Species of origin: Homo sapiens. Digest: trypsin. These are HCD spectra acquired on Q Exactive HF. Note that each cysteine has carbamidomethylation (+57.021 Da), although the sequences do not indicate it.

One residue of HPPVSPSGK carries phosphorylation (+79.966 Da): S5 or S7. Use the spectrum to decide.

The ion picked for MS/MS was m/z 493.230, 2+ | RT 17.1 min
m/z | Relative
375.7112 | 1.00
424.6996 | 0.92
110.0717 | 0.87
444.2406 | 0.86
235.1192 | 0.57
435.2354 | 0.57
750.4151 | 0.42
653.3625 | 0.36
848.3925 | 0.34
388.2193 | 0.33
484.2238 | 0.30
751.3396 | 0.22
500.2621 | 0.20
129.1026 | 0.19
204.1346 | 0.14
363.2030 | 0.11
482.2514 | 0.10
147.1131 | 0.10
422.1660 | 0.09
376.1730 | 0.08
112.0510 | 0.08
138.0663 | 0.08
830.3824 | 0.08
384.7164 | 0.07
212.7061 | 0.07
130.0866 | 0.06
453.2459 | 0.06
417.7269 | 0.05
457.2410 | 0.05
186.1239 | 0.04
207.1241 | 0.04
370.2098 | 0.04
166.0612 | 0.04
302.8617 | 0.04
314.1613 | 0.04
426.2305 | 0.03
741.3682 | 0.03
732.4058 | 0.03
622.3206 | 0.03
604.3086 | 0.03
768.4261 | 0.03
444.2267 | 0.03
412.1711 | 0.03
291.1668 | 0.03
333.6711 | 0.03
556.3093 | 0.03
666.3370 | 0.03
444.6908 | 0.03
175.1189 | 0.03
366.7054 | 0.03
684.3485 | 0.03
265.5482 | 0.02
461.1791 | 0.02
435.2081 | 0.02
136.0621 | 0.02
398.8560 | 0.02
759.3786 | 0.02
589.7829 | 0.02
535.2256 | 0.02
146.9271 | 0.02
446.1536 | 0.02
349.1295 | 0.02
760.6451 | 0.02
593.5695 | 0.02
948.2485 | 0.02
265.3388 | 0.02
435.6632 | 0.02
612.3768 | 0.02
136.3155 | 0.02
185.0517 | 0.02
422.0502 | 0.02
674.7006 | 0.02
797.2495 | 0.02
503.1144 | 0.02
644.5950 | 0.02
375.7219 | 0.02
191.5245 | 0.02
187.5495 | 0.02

The fragment evidence, y3 at 291.1668 and y4 at 388.2193, agrees with S5 but not with S7. It is on S5, making the peptide HPPVS[Phospho]PSGK.

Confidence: 0.99
Explained peaks: 147.1131 y1; 204.1346 y2; 291.1668 y3; 388.2193 y4; 751.3396 y7; 376.1730 y7²⁺; 848.3925 y8; 424.6996 y8²⁺; 235.1192 b2; 129.1026 y1-H2O; 130.0866 y1-NH3; 186.1239 y2-H2O; 370.2098 y4-H2O; 457.2410 y5-H3PO4; 556.3093 y6-H3PO4; 653.3625 y7-H3PO4; 750.4151 y8-H3PO4; 830.3824 y8-H2O; 375.7112 y8-H3PO4²⁺; 314.1613 b3-H2O; 500.2621 b5-H3PO4; 684.3485 b7-H3PO4; 741.3682 b8-H3PO4; 207.1241 a2; 444.2406 precursor-H3PO4²⁺; 484.2238 precursor-H2O²⁺; 461.1791 internal PPVS[Phospho]; 110.0717 immonium H